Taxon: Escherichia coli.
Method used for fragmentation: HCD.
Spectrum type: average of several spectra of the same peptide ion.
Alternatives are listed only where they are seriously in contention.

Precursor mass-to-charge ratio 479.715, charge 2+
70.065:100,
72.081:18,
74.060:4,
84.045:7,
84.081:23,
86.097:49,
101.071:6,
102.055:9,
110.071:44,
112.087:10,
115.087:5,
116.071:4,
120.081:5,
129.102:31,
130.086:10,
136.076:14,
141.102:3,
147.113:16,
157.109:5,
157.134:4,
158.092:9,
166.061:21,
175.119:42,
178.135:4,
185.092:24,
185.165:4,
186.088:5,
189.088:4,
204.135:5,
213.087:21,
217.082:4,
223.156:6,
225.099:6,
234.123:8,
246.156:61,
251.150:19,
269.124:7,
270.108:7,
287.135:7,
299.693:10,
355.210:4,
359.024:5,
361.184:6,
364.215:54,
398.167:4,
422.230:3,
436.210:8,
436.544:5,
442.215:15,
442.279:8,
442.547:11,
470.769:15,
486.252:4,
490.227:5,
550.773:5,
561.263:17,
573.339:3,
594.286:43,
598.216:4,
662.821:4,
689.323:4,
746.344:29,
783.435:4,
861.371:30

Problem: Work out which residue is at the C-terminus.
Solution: R, arginine.

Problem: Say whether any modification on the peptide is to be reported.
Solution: Nope.

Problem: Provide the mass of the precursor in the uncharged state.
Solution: Applying (m/z − 1.00728) × 2 yields 957.415 Da.

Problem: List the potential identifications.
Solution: PDGQAEDAR
Reliability: 0.99
Also possible: nothing close

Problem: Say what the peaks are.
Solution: 70.065 -> imm P; 84.045 -> imm E-H2O; 101.071 -> imm Q; 102.055 -> imm E; 112.087 -> imm R-NH3; 157.109 -> y(1)-H2O; 158.092 -> y(1)-NH3; 175.119 -> y(1); 185.092 -> a(2); 213.087 -> b(2); 246.156 -> y(2); 270.108 -> b(3); 361.184 -> y(3); 398.167 -> b(4); 490.227 -> y(4); 561.263 -> y(5); 689.323 -> y(6); 746.344 -> y(7); 861.371 -> y(8)

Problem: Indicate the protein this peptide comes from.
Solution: Lactaldehyde dehydrogenase (aldA, P25553), residues 39 to 47.